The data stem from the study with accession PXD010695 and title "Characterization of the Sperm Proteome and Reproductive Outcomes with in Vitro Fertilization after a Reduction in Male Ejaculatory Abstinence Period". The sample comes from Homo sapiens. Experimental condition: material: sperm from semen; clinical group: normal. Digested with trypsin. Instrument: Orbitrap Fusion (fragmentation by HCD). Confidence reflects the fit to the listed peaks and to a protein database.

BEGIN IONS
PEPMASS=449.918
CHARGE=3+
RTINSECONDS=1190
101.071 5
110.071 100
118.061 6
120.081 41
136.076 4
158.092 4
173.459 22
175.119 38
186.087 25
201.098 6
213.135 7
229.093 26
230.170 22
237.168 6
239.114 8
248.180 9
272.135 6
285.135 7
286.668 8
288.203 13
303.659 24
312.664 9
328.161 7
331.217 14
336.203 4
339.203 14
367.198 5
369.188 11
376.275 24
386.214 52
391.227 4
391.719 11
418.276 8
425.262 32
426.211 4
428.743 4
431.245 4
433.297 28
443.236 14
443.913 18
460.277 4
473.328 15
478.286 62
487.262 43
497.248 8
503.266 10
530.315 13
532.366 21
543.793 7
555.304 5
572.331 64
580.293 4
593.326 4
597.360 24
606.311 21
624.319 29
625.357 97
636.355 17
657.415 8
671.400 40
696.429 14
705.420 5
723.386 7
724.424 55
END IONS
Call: [TMT6plex]-TFFVHTPNR
Chance of being right: 99%
Modifications: a TMT 6/10/11-plex tag on the N-terminus
Explained intensity: 58%
Bond coverage: 7 of 8
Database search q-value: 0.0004
Observed mass: 1346.732 Da
Labelled peaks: 110.071 (immonium H); 120.081 (immonium F); 158.092 (y1-NH3); 175.119 (y1); 230.170 (tag ion); 239.114 (internal HT); 272.135 (y2-NH3); 303.659 (y5-H2O^2); 312.664 (y5^2); 331.217 (b1); 369.188 (y3-NH3); 386.214 (y3); 431.245 (b5^2); 443.913 (prec-H2O^3); 460.277 (b2-H2O); 478.286 (b2); 487.262 (y4); 597.360 (a3); 606.311 (y5-H2O); 624.319 (y5); 625.357 (b3); 696.429 (a4); 723.386 (y6); 724.424 (b4)